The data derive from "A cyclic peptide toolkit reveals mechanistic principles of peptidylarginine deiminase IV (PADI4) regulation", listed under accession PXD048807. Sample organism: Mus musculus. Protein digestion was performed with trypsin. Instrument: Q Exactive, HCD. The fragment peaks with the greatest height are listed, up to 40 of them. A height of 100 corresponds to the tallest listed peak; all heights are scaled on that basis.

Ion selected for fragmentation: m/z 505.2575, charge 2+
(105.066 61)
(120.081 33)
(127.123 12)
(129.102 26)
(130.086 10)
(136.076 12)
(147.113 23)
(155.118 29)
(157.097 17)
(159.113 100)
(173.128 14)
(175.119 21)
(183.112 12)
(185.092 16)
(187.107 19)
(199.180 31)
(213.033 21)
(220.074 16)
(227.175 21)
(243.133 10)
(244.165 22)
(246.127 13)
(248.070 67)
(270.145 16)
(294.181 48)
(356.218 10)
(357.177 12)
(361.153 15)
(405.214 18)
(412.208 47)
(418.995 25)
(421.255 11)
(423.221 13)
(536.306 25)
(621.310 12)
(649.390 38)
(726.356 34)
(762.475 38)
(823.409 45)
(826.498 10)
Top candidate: SVPSW(diox)FVR 90%
Elemental formula: C47H68N12O13
Intensity explained: 31%
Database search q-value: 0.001
Taxon: Mus musculus
Neutral mass: 1008.500 Da
Residues whose order the peaks leave open: S1-V2, S4-W5, F6-V7
Matched peaks: [(175.119, "y1 +R"), (421.255, "y3 +FV"), (726.356, "y5 +SW(diox)"), (823.409, "y6 +P"), (412.208, "y6^2"), (187.107, "b2 +SV"), (621.310, "y4-H2O"), (159.113, "a2"), (120.081, "Imm-F")]